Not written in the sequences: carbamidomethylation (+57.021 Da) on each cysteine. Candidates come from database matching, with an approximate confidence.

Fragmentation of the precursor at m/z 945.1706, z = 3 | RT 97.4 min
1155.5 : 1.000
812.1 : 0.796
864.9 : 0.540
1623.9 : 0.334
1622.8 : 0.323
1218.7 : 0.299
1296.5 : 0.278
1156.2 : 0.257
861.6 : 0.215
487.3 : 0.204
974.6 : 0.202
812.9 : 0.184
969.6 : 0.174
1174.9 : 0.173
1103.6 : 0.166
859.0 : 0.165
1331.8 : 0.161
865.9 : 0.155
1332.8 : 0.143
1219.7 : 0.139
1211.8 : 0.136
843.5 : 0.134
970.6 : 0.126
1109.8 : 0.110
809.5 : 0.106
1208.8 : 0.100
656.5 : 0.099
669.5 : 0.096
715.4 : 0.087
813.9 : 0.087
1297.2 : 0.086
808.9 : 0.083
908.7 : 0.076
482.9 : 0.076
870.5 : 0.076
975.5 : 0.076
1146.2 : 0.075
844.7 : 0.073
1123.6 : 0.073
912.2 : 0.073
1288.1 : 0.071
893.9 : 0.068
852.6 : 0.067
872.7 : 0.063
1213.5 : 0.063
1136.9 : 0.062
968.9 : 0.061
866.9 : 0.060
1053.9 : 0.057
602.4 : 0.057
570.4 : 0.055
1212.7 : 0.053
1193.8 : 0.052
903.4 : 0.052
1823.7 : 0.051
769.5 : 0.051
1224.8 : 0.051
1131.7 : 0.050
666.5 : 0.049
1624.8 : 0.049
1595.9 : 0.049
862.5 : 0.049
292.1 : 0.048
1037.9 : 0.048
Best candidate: [Formyl]-ITPGKPYILTVPGHLDEMQLDIQAR [likely, 80%]; or IT[Formyl]PGKPYILTVPGHLDEMQLDIQAR [unlikely, 5%]
Too few site-determining ions to place the modification firmly.
Measured neutral mass: 2832.490 Da
Labelled peaks (top candidate): y4 = 487.3, y5 = 602.4, y6 = 715.4, y7 = 843.5, y8 = 974.6, y9 = 1103.6, y10 = 1218.7, y11 = 1331.8, y11++ = 666.5, y14 = 1622.8, y14++ = 812.1, y15++ = 861.6, y16++ = 912.2, y20++ = 1155.5, y23++ = 1296.5, y23+++ = 864.9, b11 = 1211.8, b15++ = 808.9, y15-H2O++ = 852.6, y20-H2O++ = 1146.2, b11-H2O = 1193.8, y7 isotope = 844.7, y8 isotope = 975.5, b11 isotope = 1212.7, y10 isotope = 1219.7, y11 isotope = 1332.8, y14 isotope = 1623.9

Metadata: The sample is from Homo sapiens. Conditions of this sample: material: blood plasma, immunodepleted of 14 abundant proteins. The sample was digested using trypsin. Instrument = LTQ Orbitrap Elite; fragmentation = CID. Fragment masses are of low resolution, good to about 0.5 m/z.